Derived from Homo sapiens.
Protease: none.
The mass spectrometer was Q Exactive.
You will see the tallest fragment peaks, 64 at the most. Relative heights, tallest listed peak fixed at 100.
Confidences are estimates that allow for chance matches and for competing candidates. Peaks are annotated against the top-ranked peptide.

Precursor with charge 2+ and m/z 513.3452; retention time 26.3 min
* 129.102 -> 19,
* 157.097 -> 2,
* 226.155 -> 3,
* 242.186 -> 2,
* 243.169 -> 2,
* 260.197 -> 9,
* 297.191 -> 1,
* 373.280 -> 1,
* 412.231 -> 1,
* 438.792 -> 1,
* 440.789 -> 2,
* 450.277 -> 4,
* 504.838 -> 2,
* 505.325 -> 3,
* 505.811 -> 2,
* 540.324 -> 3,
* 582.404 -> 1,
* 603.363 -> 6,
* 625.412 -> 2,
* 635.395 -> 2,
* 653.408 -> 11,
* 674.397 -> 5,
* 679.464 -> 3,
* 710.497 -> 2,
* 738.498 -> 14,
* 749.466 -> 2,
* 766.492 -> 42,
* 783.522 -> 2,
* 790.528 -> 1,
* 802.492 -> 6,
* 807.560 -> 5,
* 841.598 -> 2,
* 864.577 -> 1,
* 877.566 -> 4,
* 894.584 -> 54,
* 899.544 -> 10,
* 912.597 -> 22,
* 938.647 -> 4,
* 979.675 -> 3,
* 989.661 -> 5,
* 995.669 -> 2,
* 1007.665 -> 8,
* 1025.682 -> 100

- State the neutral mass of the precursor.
  Neutral mass: 1024.676 Da; formula: (m/z − 1.00728) × 2.

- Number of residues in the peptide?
  9 residues long.

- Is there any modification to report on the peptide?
  None.

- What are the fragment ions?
  260.197 y2 +KL; 373.280 y3 +L; 841.598 y7; 938.647 y8 +P; 412.231 b4; 540.324 b5 +K; 653.408 b6 +L; 766.492 b7 +L; 894.584 b8 +K; 242.186 y2-H2O; 243.169 y2-NH3; 635.395 b6-H2O; 749.466 b7-NH3; 877.566 b8-NH3; 438.792 b8-H2O^2; 157.097 a2; 625.412 a6; 738.498 a7; 1025.682 prec; 679.464 int. PARKLL

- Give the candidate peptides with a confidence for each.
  {"SPARKLLKL": "confident"}
Likely also present: KPKAPALRF, charge 2, m/z 514.32; its peaks: 226.155 b2; 603.363 y5; 674.397 y6; 802.492 y7; 899.544 y8